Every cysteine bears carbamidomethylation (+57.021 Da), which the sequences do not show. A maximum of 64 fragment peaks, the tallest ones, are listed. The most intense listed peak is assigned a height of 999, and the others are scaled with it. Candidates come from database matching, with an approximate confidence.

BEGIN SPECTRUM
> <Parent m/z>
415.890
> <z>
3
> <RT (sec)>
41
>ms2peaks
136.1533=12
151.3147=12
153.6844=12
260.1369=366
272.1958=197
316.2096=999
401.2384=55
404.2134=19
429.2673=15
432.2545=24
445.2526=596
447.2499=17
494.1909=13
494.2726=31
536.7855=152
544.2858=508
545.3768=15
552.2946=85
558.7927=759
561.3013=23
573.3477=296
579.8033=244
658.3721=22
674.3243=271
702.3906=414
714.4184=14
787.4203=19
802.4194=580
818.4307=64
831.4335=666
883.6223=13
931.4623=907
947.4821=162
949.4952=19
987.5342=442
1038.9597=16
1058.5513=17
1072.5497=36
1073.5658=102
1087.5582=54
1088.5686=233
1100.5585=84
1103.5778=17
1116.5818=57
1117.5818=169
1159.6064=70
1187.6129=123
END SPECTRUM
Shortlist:
- AAREKEEREK (99%)
Modifications: none; Molecular formula: C50H88N18O19; Calculated monoisotopic mass: 1244.6473 Da; Cleavages seen: 9 of 9; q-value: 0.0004; From protein: Bromodomain-containing protein 4 (BRD4, O60885); Location: 1230-1239; Measured neutral mass: 1244.648 Da; Order not fixed by the main ion series: none
Ions assigned:
  432.2545 y3
  561.3013 y4
  947.4821 y7
  1103.5778 y8
  260.1369 z2
  674.3243 z5
  802.4194 z6
  931.4623 z7
  1087.5582 z8
  544.2858 z8^2
  579.8033 z9^2
  316.2096 c3
  445.2526 c4
  573.3477 c5
  702.3906 c6
  831.4335 c7
  987.5342 c8
  494.2726 c8^2
  1116.5818 c9
  558.7927 c9^2
  1088.5686 z8+H
  1159.6064 z9+H

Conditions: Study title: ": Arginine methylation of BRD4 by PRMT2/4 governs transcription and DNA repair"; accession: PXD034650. Biological source: Homo sapiens. Myc-BRD4 immunoprecipitated from transfected HEK293T, SDS-PAGE band excised, in-gel trypsin digestion; nanoLC C18 (50 cm) 180 min gradient on Orbitrap Fusion Lumos, DDA with alternating HCD/ETD. Digestion enzyme: trypsin. Fragmentation was carried out by ETD, with Orbitrap Fusion Lumos as the instrument.